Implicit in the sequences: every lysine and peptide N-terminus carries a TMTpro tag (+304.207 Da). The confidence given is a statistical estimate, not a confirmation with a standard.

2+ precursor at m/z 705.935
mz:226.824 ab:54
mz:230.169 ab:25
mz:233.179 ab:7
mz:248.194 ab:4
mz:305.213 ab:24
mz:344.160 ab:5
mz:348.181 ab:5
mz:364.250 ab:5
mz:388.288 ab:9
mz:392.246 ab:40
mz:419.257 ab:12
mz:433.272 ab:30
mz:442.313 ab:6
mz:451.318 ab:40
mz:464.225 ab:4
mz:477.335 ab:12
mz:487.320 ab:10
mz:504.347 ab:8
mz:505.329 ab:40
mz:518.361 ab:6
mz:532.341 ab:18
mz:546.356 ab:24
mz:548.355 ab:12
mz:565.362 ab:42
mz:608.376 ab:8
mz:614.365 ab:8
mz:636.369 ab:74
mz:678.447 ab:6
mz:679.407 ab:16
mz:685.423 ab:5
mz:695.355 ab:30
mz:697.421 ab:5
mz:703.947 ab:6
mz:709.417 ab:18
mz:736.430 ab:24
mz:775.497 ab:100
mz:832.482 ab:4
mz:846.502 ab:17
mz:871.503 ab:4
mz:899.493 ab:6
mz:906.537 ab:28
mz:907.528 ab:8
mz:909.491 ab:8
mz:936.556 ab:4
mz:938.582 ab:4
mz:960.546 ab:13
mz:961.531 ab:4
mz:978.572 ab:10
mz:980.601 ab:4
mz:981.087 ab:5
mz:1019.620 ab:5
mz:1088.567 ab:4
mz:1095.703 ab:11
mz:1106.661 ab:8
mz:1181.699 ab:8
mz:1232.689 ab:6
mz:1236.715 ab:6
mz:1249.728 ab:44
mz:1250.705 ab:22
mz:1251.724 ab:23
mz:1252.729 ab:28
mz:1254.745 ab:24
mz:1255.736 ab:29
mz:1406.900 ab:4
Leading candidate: SIMPINK 0.60 or SIMPLNK 0.35
I/L variants: identical fragment masses.
Measured neutral mass: 1409.855 Da
Peak assignments, taking the likeliest candidate:
305.213  whole tag
364.250  a1
392.246  b1
451.318  y1
477.335  a2
487.320  b2-H2O
505.329  b2
565.362  y2
608.376  a3
636.369  b3
678.447  y3
697.421  prec-NH3²⁺
775.497  y4
846.502  b5
906.537  y5
960.546  b6
1019.620  y6

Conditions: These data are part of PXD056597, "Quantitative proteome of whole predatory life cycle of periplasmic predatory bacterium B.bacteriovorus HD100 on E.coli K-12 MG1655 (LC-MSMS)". Taxonomy: Bdellovibrio bacteriovorus HD100. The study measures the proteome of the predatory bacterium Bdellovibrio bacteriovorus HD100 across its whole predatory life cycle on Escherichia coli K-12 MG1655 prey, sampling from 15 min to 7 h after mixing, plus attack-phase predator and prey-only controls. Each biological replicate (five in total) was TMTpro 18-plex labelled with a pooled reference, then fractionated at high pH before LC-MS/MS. Recorded for this sample: strain: HD100 and K-12 MG1655; material: cell pellet; genotype: wild type; medium: Ca/HEPES buffer. Proteins were digested with trypsin. Acquisition instrument: Orbitrap Fusion Lumos.